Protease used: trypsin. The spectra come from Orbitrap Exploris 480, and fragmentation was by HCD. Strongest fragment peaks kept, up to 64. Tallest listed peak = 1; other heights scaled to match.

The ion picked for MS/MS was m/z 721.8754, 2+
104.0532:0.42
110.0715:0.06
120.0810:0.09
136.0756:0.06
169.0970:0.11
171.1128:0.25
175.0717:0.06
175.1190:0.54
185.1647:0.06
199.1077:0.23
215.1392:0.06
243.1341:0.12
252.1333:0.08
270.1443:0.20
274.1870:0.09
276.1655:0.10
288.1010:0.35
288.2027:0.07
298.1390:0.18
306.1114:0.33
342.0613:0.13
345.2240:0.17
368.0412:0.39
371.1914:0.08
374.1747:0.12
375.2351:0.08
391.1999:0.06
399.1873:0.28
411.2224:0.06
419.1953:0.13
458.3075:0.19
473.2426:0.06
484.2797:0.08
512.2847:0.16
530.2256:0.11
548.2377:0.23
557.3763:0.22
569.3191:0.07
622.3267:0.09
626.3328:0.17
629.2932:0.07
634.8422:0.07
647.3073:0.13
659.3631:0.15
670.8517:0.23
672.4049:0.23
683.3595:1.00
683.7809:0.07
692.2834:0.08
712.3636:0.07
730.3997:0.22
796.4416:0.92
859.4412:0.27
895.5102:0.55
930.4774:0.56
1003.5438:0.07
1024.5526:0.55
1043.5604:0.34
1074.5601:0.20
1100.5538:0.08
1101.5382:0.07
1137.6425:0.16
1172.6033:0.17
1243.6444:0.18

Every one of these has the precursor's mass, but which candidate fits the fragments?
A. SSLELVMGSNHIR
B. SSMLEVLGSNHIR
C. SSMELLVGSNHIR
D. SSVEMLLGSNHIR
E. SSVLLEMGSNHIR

B, peptide SSMLEVLGSNHIR. In terms of matched b and y ions, the counts are 6 for A, 15 for B, 11 for C, 8 for D and 6 for E.

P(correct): 99%
Fragment ions:
175.1190 y(1)
288.2027 y(2)
626.3328 y(5)
683.3595 y(6)
796.4416 y(7)
895.5102 y(8)
1024.5526 y(9)
1137.6425 y(10)
569.3191 y(10)++
634.8422 y(11)++
175.0717 b(2)
306.1114 b(3)
419.1953 b(4)
548.2377 b(5)
647.3073 b(6)
288.1010 b(3)-H2O
530.2256 b(5)-H2O
629.2932 b(6)-H2O
391.1999 a(4)
171.1128 internal-LG
215.1392 internal-LE-CO
243.1341 internal-LE
374.1747 internal-MLE
473.2426 internal-MLEV
104.0532 Imm-M
110.0715 Imm-H